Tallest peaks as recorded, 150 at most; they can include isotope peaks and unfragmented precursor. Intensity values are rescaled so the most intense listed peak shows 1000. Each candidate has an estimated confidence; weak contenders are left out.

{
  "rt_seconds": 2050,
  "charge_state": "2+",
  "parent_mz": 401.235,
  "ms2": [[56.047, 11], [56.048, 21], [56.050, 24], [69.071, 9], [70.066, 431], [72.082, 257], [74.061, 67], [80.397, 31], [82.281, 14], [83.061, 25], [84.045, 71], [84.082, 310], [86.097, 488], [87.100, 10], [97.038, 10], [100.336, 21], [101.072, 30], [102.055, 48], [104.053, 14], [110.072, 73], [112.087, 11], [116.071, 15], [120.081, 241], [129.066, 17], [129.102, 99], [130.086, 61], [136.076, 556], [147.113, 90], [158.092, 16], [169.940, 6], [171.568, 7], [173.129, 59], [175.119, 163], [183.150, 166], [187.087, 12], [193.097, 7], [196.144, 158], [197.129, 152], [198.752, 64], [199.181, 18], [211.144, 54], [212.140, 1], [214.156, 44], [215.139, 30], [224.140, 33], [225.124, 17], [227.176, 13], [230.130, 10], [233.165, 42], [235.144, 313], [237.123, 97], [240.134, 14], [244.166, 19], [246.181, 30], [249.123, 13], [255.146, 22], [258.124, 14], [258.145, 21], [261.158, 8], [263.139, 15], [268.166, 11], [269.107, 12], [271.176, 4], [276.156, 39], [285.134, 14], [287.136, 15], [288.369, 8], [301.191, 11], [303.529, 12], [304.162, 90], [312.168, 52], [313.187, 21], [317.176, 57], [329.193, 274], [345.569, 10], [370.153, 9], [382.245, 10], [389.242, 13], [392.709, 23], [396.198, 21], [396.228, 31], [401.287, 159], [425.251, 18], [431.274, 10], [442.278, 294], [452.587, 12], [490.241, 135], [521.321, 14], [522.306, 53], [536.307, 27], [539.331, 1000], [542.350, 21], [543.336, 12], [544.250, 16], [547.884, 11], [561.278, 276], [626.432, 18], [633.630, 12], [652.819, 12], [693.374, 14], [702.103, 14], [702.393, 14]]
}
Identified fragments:
mz,ion
539.331,y5
136.076,imm Y
86.097,imm L/I
70.066,imm P
235.144,a2
442.278,y4
329.193,y3
72.082,imm V
183.150,int(PL-CO)
175.119,y1
211.144,int(PL)
522.306,y5-NH3
312.168,y3-NH3
255.146,y2-NH3
425.251,y4-NH3
158.092,y1-NH3
263.139,b2
702.393,y6
268.166,int(PLG)
112.087,imm R-NH3
87.100,imm L/I isotope
Proposed sequence: VYPLGPR
Match probability: 99%
Modifications: none
Elemental formula: C38H60N10O9
Intensity explained: 56%
Bonds covered: 5 of 6
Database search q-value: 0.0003
From protein: Proteasome subunit beta (G4LUJ6)
Protein positions: 42-48
Species: Schistosoma mansoni
Observed mass: 800.455 Da

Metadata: The biological material was derived from Schistosoma mansoni. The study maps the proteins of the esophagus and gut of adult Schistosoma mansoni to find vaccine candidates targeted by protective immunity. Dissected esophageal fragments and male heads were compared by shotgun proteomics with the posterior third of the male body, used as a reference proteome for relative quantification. Adult worms perfused from mice at 45 days, fixed in RNAlater, microdissected; sonicated, RapiGest denaturation, reduction/alkylation, trypsin digestion; nano-LC-MS/MS DDA on Q Exactive HF, Orbitrap Fusion (CID/HCD) or Q Exactive (geLC). Experimental condition: material: esophageal fragment; time: adult, 45 days after mouse infection. Digest: trypsin.